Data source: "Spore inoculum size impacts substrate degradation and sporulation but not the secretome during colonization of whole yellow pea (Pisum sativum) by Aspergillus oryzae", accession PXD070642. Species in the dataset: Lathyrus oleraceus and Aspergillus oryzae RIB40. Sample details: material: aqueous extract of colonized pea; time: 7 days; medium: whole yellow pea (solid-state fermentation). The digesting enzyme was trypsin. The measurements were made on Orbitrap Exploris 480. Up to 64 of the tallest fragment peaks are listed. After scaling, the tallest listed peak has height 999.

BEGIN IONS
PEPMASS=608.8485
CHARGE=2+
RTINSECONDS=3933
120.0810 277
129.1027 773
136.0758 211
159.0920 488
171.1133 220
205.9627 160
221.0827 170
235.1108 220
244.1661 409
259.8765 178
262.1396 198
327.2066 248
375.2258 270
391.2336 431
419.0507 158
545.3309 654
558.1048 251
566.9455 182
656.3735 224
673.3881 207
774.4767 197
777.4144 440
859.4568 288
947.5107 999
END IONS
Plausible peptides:
1. GVIGLDTAVFPK	0.98
Theoretical neutral mass: 1215.6863 Da
Explained intensity: 51%
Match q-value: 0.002
Source protein: Probable Xaa-Pro aminopeptidase P (ampp, Q2U7S5)
Species: Aspergillus oryzae
Order not fixed by the main ion series: G1-I3, D6-T7, A8-V9, P11-K12
Peak labels: {"imm(F)": 120.0810, "a2": 129.1027, "IG internal": 171.1133, "y2": 244.1661, "b4": 327.2066, "y3": 391.2336, "b7": 656.3735, "y7": 777.4144, "y9": 947.5107}